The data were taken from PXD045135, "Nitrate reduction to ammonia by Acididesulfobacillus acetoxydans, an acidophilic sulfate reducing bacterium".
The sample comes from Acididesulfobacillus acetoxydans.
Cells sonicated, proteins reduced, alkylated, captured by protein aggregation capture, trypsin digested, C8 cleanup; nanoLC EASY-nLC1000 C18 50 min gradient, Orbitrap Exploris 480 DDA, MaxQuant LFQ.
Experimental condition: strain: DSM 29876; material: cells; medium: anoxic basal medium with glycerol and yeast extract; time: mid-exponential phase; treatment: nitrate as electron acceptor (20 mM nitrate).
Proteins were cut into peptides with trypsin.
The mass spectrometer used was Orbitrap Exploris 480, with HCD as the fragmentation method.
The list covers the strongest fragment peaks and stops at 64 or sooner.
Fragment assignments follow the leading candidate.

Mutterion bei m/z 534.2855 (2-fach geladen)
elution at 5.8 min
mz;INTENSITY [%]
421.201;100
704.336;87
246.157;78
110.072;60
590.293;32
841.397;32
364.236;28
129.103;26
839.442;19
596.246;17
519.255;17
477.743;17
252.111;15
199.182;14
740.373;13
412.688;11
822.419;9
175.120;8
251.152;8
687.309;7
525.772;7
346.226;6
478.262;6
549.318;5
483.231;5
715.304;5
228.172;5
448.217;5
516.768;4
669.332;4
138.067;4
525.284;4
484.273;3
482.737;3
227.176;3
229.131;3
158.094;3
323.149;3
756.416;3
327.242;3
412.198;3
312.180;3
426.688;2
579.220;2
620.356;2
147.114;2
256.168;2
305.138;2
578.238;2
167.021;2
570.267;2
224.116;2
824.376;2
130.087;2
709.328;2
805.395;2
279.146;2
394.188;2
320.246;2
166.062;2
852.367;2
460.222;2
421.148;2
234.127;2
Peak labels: 421.201 [y8++]; 704.336 [y7]; 246.157 [y2]; 110.072 [imm H]; 590.293 [y6]; 841.397 [y8]; 364.236 [b3]; 519.255 [y5]; 477.743 [y9++]; 252.111 [int(HN)]; 199.182 [a2]; 412.688 [y8-NH3++]; 822.419 [b8]; 175.120 [y1]; 251.152 [int(LH)]; 687.309 [y7-NH3]; 525.772 [parent-NH3++]; 346.226 [b3-H2O]; 549.318 [b5]; 448.217 [y4]; 525.284 [parent-H2O++]; 227.176 [b2]; 229.131 [y2-NH3]; 158.094 [y1-NH3]; 323.149 [int(HNA)]; 412.198 [y8-H2O++]; 620.356 [b6]; 224.116 [int(HN-CO)]; 824.376 [y8-NH3]; 805.395 [b8-NH3]; 394.188 [int(HNAA)]
Sequence: LLHNAASDAR (confidence 99%)
Calculated monoisotopic mass: 1066.5520 Da
Bonds covered: 8 of 9
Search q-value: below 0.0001
From protein: aminodeoxychorismate synthase (DEACI_1827, A0A8S0WNA5)
Protein's organism: Acididesulfobacillus acetoxydans
Residues whose order the peaks leave open: S7-D8
Likely co-fragmented peptide: VKVAVEEHR (2+), giving 228.172 [b2]; 312.180 [y2]; 327.242 [b3]; 570.267 [y4]; 669.332 [y5]; 740.373 [y6]; 839.442 [y7]